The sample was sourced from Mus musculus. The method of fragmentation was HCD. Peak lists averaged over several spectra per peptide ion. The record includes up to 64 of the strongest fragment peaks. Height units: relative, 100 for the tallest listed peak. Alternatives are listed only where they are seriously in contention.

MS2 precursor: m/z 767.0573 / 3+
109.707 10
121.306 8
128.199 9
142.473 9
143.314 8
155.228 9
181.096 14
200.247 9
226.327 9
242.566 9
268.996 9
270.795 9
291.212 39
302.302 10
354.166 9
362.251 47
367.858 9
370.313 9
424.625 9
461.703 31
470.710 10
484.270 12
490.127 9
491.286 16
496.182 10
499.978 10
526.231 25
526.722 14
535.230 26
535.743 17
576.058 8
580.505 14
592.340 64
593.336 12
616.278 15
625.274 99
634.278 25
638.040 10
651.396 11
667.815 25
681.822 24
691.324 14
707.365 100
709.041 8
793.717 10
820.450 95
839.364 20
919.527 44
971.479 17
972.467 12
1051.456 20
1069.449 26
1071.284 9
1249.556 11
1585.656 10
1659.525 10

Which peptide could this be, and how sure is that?
[+144.1021]-RNS[+79.9663]WATEPTLVLDTEAK[+144.1021]
ID confidence: good

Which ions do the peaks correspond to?
291.212: y1; 362.251: y2; 461.703: b6-H2O++; 470.710: b6++; 484.270: b3-H3PO4; 491.286: y3; 526.231: b7-H2O++; 526.722: b7-NH3++; 535.230: b7++; 592.340: y4; 593.336: y4 iso1; 625.274: b9-H2O++; 634.278: b9++; 681.822: b10-H2O++; 707.365: y5; 820.450: y6; 839.364: b5; 919.527: y7; 971.479: b7-H3PO4; 972.467: b7-H3PO4 iso1; 1051.456: b7-H2O; 1069.449: b7; 1249.556: b9-H2O

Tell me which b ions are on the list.
b5, b6, b7 and b9.

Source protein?
Apolipoprotein B receptor (Apobr, Q8VBT6), residues 396 to 412.

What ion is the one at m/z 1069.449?
The peak at m/z 1069.449 is b7: the first 7 residues (RNSWATE), charge 1+.

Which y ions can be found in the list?
y1, y2, y3, y4, y5, y6 and y7.